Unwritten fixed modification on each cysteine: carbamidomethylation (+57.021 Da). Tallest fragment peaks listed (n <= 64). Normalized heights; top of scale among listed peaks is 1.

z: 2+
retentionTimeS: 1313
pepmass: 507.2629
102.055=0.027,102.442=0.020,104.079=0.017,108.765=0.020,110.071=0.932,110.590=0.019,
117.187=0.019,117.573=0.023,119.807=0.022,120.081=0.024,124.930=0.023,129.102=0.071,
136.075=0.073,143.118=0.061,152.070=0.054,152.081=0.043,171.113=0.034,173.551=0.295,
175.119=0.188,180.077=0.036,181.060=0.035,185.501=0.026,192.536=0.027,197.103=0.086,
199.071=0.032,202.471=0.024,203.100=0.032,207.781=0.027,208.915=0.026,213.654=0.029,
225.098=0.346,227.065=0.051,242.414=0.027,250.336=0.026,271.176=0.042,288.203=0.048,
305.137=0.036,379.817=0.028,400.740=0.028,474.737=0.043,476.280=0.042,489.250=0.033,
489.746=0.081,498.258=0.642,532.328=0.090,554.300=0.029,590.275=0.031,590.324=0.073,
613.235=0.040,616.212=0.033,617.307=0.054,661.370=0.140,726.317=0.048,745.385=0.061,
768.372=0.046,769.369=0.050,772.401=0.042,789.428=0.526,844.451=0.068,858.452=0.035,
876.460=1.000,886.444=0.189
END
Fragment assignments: [(175.119, "y1"), (288.203, "y2"), (532.328, "y4"), (661.370, "y5"), (789.428, "y6"), (876.460, "y7"), (225.098, "b2"), (613.235, "b5"), (726.317, "b6"), (271.176, "y2-17"), (772.401, "y6-17"), (858.452, "y7-18"), (197.103, "a2"), (498.258, "parent-18^2+"), (102.055, "imm(E)"), (110.071, "imm(H)")]
Best match: HSQEMILR, almost certain, 99%
Mods: none
Chemical formula: C42H72N14O13S
Mass error: -1.1 ppm
Intensity explained: 66%
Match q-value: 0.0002
From protein: E3 ubiquitin-protein ligase RNF213 (Rnf213, E9Q555)
Protein positions: 2491-2498
Measured neutral mass: 1012.511 Da
Order taken from the database: none

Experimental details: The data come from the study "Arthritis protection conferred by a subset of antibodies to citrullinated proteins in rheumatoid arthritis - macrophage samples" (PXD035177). Taxon: Mus musculus. The sample: material: macrophage protein extract; treatment: LPS stimulation overnight; dose: 500 ng/ml LPS; extract: immunoprecipitation with biotinylated monoclonal antibody. The protease here was trypsin. Peptides were fragmented with HCD and the spectra were recorded on Orbitrap Fusion Lumos.